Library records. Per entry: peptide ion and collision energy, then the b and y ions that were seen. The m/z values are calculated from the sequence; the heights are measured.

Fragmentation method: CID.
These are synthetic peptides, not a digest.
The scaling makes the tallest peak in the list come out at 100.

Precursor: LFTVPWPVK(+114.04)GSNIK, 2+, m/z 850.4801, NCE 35
261.160 11 b2
362.207 9 b3
374.240 3 y3
461.276 4 b4
558.329 3 b5
571.819 1 y9 2+
591.837 2 b9 2+
620.346 26 y10 2+
663.864 8 b11 2+
669.880 8 y11 2+
720.404 5 y12 2+
720.885 12 b12 2+
744.408 5 b6
760.431 8 y6
777.427 5 b13 2+
793.938 29 y13 2+
841.461 31 b7
940.529 3 b8
956.552 28 y8
1142.632 4 y9
1239.688 100 b10
1326.720 4 b11
1439.801 17 y12
1440.763 6 b12
1553.848 3 b13

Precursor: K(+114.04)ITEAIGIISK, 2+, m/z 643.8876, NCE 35
234.145 8 y2
329.182 3 b5 2+
347.229 17 y3
356.229 21 b2
457.277 10 b3
460.313 3 y4
517.334 25 y5
630.419 12 y6
657.357 4 b5
701.456 14 y7
770.441 15 b6
827.462 3 b7
830.498 17 y8
931.546 100 y9
940.546 18 b8
1044.630 4 y10
1053.630 11 b9
1140.662 3 b10

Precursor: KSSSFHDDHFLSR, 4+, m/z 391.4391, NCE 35
175.119 2 y1
262.151 50 y2
330.185 7 y5 2+
337.666 3 b6 2+
342.830 16 y8 3+
347.818 6 b9 3+
375.235 31 y3
420.863 5 y10 3+
434.535 1 b11 3+
445.212 21 y7 2+
449.874 10 y11 3+
452.693 2 b8 2+
478.885 100 y12 3+
513.741 14 y8 2+
521.223 21 b9 2+
522.303 18 y4
537.267 2 b5
587.275 4 y9 2+
594.757 2 b10 2+
630.791 8 y10 2+

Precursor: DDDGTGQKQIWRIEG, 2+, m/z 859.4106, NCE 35
474.267 16 y4
529.741 2 b10 2+
561.179 2 b6
579.325 2 y9 2+
607.836 6 y10 2+
658.359 5 y11 2+
660.346 33 y5
686.870 100 y12 2+
689.237 5 b7
700.831 16 b12 2+
744.384 75 y13 2+
757.373 13 b13 2+
773.430 29 y6
801.897 63 y14 2+
817.332 3 b8
821.895 43 b14 2+
901.489 29 y7
945.391 9 b9
1029.584 17 y8
1058.475 8 b10
1157.643 5 y9
1214.664 11 y10
1244.554 5 b11
1372.733 1 y12